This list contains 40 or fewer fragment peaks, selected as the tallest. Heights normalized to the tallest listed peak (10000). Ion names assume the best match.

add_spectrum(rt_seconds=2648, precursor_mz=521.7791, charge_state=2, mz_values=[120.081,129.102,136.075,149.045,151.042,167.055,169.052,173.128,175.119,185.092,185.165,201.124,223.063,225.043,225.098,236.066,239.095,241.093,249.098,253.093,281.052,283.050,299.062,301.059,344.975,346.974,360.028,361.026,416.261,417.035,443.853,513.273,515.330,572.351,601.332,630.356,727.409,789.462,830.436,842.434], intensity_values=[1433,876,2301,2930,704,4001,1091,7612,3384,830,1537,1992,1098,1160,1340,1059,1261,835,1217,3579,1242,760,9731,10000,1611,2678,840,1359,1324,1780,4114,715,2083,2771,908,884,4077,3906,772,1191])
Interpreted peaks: 173.128 [a2+] | 175.119 [y1+] | 201.124 [b2+] | 416.261 [y3+] | 515.330 [y4+] | 630.356 [y5+] | 727.409 [y6+] | 842.434 [y7+]
Suggested sequence: TVDPDVLQR (0.99)
Mods: none | Formula: C44H75N13O16 | Precursor error: -1.8 ppm | Measured neutral mass: 1041.544 Da | Residues the ladder does not order: T1-V2, L7-Q8

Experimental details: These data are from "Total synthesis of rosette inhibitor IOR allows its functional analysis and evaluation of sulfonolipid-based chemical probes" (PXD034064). Proteins were digested with trypsin.